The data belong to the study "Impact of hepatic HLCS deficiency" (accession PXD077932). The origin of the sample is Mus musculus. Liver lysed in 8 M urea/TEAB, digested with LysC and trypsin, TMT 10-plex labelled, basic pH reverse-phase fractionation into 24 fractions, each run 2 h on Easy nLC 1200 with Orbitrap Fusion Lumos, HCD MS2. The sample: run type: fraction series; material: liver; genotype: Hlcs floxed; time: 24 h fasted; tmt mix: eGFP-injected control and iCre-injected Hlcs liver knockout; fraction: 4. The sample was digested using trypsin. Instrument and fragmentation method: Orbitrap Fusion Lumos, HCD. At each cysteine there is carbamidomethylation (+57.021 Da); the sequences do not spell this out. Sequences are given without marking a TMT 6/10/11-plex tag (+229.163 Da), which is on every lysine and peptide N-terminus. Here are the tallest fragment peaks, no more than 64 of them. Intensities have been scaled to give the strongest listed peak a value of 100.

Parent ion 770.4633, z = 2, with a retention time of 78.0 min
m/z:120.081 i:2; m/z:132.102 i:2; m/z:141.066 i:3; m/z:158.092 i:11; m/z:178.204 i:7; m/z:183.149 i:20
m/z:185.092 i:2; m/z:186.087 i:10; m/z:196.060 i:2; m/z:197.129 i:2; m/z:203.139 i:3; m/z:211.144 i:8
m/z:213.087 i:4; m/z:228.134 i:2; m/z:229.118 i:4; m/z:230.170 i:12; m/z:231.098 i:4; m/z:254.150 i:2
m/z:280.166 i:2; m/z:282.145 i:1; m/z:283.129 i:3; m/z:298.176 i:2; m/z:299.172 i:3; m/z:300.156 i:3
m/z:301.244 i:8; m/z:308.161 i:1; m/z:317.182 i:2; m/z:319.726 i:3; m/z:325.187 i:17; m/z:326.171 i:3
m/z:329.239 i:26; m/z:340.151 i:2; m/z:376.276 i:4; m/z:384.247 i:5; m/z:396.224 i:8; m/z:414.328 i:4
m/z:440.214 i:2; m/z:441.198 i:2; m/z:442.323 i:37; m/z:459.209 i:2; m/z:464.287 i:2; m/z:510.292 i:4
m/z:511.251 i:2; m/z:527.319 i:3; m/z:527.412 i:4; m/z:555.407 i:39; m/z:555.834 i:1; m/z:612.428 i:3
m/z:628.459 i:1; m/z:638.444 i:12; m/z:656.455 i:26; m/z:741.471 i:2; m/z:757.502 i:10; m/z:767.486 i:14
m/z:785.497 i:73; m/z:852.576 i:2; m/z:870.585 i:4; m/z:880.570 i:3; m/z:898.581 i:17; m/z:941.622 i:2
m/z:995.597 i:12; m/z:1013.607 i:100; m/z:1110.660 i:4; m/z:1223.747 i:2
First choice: VIITEIDPINAL - near certain
Chemical formula: C68[13C]4H123N14[15N]O21
Share of listed intensity explained: 90%
Cleavages seen: 11 of 11
Observed mass: 1538.912 Da
Specificity: one end was not made by the enzyme
Order not shown by the fragments: none
Peak annotations: 132.102 [y1], 158.092 [NA-28 internal], 183.149 [PI-28 internal], 185.092 [DP-28 internal], 186.087 [NA internal], 203.139 [y2], 211.144 [PI internal], 213.087 [DP internal], 228.134 [IN internal], 229.118 [ID internal], 230.170 [tag ion], 231.098 [TE internal], 299.172 [y3-18], 300.156 [y3-17], 301.244 [a1], 317.182 [y3], 325.187 [PIN internal], 326.171 [IDP internal], 329.239 [b1], 396.224 [PINA internal], 414.328 [a2], 440.214 [DPIN internal], 442.323 [b2], 459.209 [TEID internal], 510.292 [y5-17], 527.319 [y5], 527.412 [a3], 555.407 [b3], 628.459 [a4], 638.444 [b4-18], 656.455 [b4], 757.502 [a5], 767.486 [b5-18], 785.497 [b5], 870.585 [a6], 880.570 [b6-18], 898.581 [b6], 995.597 [b7-18], 1013.607 [b7], 1110.660 [b8], 1223.747 [b9]